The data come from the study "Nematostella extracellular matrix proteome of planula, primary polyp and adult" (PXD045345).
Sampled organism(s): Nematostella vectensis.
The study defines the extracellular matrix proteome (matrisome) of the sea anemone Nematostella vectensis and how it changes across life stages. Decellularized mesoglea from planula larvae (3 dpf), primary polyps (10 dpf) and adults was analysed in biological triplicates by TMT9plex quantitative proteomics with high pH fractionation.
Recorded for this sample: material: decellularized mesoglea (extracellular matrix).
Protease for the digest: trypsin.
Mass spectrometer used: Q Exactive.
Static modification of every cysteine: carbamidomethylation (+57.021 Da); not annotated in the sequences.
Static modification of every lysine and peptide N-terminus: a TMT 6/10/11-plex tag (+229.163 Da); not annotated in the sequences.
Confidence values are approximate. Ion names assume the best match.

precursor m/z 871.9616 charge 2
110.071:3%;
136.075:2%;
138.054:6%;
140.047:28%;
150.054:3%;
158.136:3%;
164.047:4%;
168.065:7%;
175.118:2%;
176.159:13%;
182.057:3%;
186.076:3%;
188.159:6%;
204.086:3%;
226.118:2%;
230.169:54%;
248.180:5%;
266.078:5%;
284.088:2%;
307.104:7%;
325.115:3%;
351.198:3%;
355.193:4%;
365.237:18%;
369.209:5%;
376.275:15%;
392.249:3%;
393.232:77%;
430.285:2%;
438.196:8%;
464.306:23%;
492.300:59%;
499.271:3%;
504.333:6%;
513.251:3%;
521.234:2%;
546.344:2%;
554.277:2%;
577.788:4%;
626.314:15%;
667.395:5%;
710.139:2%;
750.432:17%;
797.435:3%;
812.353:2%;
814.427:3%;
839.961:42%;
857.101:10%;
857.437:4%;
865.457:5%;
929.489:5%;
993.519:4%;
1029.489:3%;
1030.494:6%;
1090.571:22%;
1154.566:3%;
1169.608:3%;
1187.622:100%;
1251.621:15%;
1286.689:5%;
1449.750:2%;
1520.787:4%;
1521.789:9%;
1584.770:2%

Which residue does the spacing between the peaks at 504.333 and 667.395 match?
The gap amounts to 163.062; the matching residue is tyrosine (Y) at residue mass 163.063.

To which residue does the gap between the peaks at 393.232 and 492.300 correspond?
gap=99.068; residue=valine (V); residue mass=99.068

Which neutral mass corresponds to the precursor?
1741.909 Da, i.e. (m/z − 1.00728) × 2.

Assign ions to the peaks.
1187.622 y8-CH4SO | 393.232 b1 | 492.300 b2 | 230.169 intact tag | 839.961 p-CH4SO(2+) | 464.306 a2 | 1090.571 y7-CH4SO | 365.237 a1 | 750.432 y4-CH4SO | 1251.621 y8 | 376.275 y1 | 626.314 y8(2+) | 438.196 int PPQD | 504.333 y2 | 929.489 b6 | 667.395 y3 | 865.457 y5-CH4SO | 1286.689 y9-CH4SO | 577.788 y7(2+) | 993.519 y6-CH4SO | 1154.566 y7 | 797.435 b5-NH3 | 814.427 y4 | 136.075 imm Y

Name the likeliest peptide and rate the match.
YVPPQDM[Oxidation]YQK
Conf.: 99%

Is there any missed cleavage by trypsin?
No missed cleavages.

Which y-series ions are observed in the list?
y1, y2, y3, y4, y7 and y8.

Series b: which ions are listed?
b1, b2 and b6.